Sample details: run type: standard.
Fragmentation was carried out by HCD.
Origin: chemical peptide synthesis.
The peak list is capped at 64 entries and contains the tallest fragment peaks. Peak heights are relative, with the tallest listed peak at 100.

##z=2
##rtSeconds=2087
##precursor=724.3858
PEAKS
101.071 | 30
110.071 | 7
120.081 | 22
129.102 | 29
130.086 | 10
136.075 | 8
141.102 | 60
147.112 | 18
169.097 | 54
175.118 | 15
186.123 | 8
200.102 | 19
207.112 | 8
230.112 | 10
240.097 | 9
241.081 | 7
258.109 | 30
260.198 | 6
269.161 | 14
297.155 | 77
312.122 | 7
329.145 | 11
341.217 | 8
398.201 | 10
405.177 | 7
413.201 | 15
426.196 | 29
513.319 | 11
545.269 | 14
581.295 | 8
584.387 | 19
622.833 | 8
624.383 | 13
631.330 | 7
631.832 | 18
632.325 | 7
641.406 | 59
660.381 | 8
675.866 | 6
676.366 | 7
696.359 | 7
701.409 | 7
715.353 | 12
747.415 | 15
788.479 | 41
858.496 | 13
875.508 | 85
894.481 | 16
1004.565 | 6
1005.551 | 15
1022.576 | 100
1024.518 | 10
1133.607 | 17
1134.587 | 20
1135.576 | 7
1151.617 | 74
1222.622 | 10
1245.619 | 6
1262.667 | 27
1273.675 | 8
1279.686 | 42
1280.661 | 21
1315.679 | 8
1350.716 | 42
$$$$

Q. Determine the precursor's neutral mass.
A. Applying (m/z − 1.00728) × 2 yields 1446.757 Da.

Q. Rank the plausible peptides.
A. PAQEFSFGPRALK
Confidence: 99%
Other possibilities: n/a

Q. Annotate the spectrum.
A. Imm-Q at 101.071 | Imm-F at 120.081 | y1-H2O at 129.102 | y1-NH3 at 130.086 | a2 at 141.102 | y1 at 147.112 | b2 at 169.097 | int. AQ at 200.102 | int. QE-CO at 230.112 | int. QE-H2O at 240.097 | int. QE at 258.109 | y2 at 260.198 | a3 at 269.161 | b3 at 297.155 | int. AQE at 329.145 | a4 at 398.201 | int. QEF at 405.177 | b4 at 426.196 | y5 at 584.387 | y6-NH3 at 624.383 | y11-H2O++ at 631.330 | y11-NH3++ at 631.832 | y6 at 641.406 | y12++ at 675.866 | y12++ M+1 at 676.366 | y7 at 788.479 | y8 at 875.508 | y9-H2O at 1004.565 | y9-NH3 at 1005.551 | y9 at 1022.576 | y10-H2O at 1133.607 | y10-NH3 at 1134.587 | y10 at 1151.617 | y11-NH3 at 1262.667 | y11 at 1279.686 | y12 at 1350.716

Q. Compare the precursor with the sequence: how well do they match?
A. Computed m/z 724.3883, giving -3.4 ppm error.

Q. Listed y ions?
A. y1, y2, y5, y6, y7, y8, y9, y10, y11 and y12.

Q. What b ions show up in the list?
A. b2, b3 and b4.